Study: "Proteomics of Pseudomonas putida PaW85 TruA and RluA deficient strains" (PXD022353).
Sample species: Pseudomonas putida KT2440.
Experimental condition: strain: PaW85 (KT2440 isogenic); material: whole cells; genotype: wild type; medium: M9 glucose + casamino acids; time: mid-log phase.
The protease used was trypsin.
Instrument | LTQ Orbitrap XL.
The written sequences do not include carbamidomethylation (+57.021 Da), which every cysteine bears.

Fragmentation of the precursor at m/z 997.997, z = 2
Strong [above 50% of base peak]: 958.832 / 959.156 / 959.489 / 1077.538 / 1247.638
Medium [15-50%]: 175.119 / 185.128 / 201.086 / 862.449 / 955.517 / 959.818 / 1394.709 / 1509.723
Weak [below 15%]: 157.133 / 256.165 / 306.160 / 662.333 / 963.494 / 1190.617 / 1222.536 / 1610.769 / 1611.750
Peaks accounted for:
m/z 175.119: y1+
m/z 306.160: y2+
m/z 662.333: y5+
m/z 862.449: y7+
m/z 963.494: y8+
m/z 1077.538: y9+
m/z 1190.617: y10+
m/z 1247.638: y11+
m/z 1394.709: y12+
m/z 1509.723: y13+
m/z 1610.769: y14+
m/z 185.128: b2+
m/z 256.165: b3+
m/z 157.133: a2+
m/z 201.086: int. AE
Candidate: AIAETDFGINTSIEQVMR
Reliability: high, 99%
Molecular formula: C85H139N23O30S
Calculated monoisotopic mass: 1993.9779 Da
Intensity explained: 53%
Protein: Transcriptional regulator, TetR family (PP_2144, Q88KZ5)
Position in protein: 179-196
Order not shown by the fragments: A1-I2, S12-I13, E14-V16